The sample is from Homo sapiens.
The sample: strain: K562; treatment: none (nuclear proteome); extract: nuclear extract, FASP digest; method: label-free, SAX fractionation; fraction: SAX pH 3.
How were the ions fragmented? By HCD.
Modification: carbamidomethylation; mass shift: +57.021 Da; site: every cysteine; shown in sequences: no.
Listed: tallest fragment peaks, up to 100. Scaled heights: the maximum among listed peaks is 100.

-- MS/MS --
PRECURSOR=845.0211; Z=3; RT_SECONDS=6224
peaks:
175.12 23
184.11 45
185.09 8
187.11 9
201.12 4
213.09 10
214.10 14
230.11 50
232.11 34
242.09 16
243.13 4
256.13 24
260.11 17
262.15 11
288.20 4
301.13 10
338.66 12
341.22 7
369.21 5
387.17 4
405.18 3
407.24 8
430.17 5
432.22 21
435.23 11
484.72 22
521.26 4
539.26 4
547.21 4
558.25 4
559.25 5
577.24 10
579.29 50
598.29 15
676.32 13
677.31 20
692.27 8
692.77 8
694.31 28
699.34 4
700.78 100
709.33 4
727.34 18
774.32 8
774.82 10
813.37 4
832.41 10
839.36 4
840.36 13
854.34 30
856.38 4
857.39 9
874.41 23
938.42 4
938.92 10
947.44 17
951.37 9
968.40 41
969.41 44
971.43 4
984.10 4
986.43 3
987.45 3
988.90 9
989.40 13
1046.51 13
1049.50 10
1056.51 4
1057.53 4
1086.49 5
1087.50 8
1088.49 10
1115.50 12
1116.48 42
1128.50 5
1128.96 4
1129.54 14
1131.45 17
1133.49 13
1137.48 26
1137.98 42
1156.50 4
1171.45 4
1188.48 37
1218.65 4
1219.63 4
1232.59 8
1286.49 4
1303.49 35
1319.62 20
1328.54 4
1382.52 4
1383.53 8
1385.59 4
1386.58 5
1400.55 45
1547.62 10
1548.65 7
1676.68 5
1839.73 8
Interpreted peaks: y1 = 175.12, PN(deam)-CO internal = 185.09, TV internal = 201.12, PN(deam) internal = 213.09, a2 = 232.11, b2-H2O = 242.09, b2 = 260.11, HY internal = 301.13, b6-H2O 2+ = 338.66, HYE internal = 430.17, y4 = 432.22, PTVH internal = 435.23, b8-H2O 2+ = 484.72, b5-H2O = 539.26, PN(deam)GYN internal = 547.21, b9-H2O 2+ = 558.25, HYEF internal = 577.24, y5 = 579.29, b6-H2O = 676.32, b6-NH3 = 677.31, y12-NH3 2+ = 692.27, y12-NH3 2+ isotope = 692.77, y6 = 694.31, y12 2+ = 700.78, PTVHYE internal = 727.34, y13 2+ = 774.32, b13-NH3 2+ = 774.82, b14 2+ = 840.36, y7 = 854.34, b7 = 857.39, y8-NH3 = 951.37, y8 = 968.40, b8-NH3 = 969.41, b8 = 986.43, y16 2+ = 988.90, y16 2+ isotope = 989.40, b9-H2O = 1115.50, b9-NH3 = 1116.48, y19-NH3 2+ = 1128.96, y9 = 1131.45, b9 = 1133.49, y19 2+ = 1137.48, y19 2+ isotope = 1137.98, y10-NH3 = 1171.45, y10 = 1188.48, y11-NH3 = 1286.49, y11 = 1303.49, b11-NH3 = 1328.54, y12-H2O = 1382.52, y12-NH3 = 1383.53, b12-NH3 = 1385.59, y12 = 1400.55, y13 = 1547.62, b13-NH3 = 1548.65, y14 = 1676.68, b15 = 1839.73
Sequence: QMPTVHYEFPN(deam)GYNCDFGAER, 99%
Modifications: deamidation on N11
Theoretical neutral mass: 2532.0474 Da
Matched intensity: 70%
Cleavages seen: 14 of 20
Protein: Actin-like protein 6A (ACTL6A, O96019)
Taxon: Homo sapiens
Neutral mass: 2532.041 Da
Residues whose order the peaks leave open: Q1-M2, P3-V5, H6-Y7, G18-E20